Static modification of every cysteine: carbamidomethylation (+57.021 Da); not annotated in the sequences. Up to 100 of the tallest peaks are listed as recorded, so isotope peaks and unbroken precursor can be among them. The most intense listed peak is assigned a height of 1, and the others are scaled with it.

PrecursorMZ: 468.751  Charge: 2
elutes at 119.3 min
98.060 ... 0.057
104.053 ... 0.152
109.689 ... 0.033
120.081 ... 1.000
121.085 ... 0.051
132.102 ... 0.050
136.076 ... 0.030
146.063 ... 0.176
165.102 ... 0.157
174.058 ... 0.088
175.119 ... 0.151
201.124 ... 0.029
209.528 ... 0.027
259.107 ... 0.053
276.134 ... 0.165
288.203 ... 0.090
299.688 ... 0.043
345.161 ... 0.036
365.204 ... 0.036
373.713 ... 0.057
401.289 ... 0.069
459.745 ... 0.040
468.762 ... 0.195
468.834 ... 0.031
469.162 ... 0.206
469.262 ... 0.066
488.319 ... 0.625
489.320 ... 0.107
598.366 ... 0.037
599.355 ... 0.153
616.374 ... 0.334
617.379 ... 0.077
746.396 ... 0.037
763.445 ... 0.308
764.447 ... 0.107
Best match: (+42.01)-MFQSLIR 99%
PTMs: acetylation on the N-terminus
Formula: C42H69N11O11S
Theoretical neutral mass: 935.4899 Da
Share of listed intensity explained: 79%
Bond coverage: 6 of 6
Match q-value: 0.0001
Neutral mass: 935.487 Da
Order not fixed by the main ion series: none
Peak identities: 120.081 [immonium F] | 488.319 [y4] | 616.374 [y5] | 763.445 [y6] | 146.063 [a1] | 276.134 [internal FQ] | 599.355 [y5-17] | 104.053 [immonium M] | 175.119 [y1] | 764.447 [y6 13C] | 489.320 [y4 13C] | 288.203 [y2] | 174.058 [b1] | 617.379 [y5 13C] | 401.289 [y3] | 373.713 [y6-17^2] | 121.085 [immonium F 13C] | 299.688 [y5-18^2] | 459.745 [parent-18^2] | 598.366 [y5-18] | 201.124 [internal SL]

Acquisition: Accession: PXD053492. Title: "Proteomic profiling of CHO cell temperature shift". Biological source: Cricetulus griseus. Sample details: strain: CHO-K1 (monoclonal antibody producing); material: cells; medium: SFM-II; treatment: 37 °C (no shift). Digestion: trypsin. For these measurements the instrument was Orbitrap Eclipse and fragmentation was done by HCD.